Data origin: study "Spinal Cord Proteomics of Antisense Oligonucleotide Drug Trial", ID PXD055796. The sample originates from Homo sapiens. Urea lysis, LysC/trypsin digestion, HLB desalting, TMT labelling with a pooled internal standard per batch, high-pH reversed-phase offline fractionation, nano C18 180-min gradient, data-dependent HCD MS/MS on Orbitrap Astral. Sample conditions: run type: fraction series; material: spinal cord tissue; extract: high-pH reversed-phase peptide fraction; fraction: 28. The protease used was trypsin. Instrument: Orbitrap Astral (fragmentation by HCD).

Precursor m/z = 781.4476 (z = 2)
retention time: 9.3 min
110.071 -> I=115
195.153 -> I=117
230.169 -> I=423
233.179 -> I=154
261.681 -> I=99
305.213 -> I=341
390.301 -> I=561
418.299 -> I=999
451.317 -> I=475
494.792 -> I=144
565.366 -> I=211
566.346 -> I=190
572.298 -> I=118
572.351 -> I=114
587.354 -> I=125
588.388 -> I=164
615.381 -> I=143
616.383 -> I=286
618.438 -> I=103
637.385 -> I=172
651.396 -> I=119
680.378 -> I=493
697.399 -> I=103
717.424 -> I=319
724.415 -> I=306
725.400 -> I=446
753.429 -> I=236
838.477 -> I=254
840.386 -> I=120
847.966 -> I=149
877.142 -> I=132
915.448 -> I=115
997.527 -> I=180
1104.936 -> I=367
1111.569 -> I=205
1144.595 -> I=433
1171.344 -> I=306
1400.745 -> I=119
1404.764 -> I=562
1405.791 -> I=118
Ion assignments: tag ion (305.213), a1+ (390.301), b1+ (418.299), y1+ (451.317), b2+ (565.366), y2+ (566.346), y3+ (637.385), a3+ (697.399), y4+ (724.415), b3+ (725.400), b4+ (838.477), y6+ (997.527), b7+ (1111.569), y7+ (1144.595)
Candidate sequences:
1) (+304.21)-IFC(+57.02)LSADK(+304.21) (very strong, 99%)
Calculated mass: 1560.8831 Da
Precursor mass error: -1.6 ppm
Matched intensity: 48%
From protein: Destrin (DSTN, P60981)
Measured neutral mass: 1560.881 Da
Order not shown by the fragments: none